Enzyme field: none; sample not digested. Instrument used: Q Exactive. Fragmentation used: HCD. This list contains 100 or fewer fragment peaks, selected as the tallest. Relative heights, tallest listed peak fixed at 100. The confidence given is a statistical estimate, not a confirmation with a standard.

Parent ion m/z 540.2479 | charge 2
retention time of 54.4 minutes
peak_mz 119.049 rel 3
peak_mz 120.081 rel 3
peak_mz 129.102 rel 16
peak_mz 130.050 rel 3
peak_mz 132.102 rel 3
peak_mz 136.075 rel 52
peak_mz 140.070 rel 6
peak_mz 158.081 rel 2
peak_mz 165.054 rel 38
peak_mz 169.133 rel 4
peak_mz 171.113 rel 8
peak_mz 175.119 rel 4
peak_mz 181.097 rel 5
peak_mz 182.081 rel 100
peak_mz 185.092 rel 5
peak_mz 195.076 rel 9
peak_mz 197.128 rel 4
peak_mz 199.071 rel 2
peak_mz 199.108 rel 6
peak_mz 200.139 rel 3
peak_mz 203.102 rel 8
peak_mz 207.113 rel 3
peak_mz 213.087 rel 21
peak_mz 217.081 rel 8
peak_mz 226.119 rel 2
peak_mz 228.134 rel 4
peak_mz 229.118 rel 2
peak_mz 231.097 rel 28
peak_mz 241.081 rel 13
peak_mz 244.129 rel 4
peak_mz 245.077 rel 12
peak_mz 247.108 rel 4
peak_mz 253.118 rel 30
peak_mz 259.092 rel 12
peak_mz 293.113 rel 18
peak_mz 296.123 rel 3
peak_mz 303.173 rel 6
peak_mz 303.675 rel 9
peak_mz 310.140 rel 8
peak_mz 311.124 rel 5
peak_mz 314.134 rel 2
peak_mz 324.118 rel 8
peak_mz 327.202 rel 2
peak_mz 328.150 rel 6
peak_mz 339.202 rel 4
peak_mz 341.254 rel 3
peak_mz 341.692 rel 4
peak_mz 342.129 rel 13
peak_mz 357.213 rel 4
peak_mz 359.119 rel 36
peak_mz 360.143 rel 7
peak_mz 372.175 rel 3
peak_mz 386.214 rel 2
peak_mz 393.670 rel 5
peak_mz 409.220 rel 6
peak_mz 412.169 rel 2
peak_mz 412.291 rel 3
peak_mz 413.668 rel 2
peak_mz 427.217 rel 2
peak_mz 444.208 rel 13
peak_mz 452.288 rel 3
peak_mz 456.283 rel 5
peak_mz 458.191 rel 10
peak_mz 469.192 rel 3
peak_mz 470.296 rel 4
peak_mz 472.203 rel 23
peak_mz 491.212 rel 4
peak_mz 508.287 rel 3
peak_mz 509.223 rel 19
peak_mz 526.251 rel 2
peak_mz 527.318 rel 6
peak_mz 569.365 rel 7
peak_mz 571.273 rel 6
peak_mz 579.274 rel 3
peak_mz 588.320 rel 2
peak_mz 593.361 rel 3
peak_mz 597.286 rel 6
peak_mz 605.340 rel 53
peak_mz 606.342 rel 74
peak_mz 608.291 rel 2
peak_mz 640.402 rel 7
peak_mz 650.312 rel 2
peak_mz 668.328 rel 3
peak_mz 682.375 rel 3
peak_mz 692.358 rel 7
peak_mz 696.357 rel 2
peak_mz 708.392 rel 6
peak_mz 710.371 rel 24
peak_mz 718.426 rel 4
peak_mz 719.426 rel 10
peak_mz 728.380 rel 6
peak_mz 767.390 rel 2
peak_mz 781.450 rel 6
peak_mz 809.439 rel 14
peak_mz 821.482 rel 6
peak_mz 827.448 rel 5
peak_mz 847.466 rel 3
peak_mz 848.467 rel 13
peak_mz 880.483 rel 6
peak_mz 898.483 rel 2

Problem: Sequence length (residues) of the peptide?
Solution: Number of residues: 9.

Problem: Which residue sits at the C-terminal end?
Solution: Residue: tyrosine (Y).

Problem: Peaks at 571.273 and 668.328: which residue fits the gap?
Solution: The two peaks differ by 97.055; this matches proline (P), residue mass 97.053.

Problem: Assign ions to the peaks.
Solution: {"y1": 182.081, "y2": 311.124, "y3": 412.169, "y4": 509.223, "y5": 608.291, "b2": 245.077, "b3": 359.119, "b4": 472.203, "b5": 571.273, "b6": 668.328, "y2-18": 293.113, "y4-18": 491.212, "b6-18": 650.312, "a2": 217.081, "a4": 444.208, "internal PTE-18": 310.140, "internal NIV": 327.202, "internal PTE": 328.150, "internal VPTE": 427.217, "Imm-Y": 136.075}

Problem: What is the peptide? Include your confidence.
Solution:
- DENIVPTEY (confidence 0.99)

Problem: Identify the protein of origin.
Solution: RNA helicase aquarius (AQR, O60306), residues 435 to 443.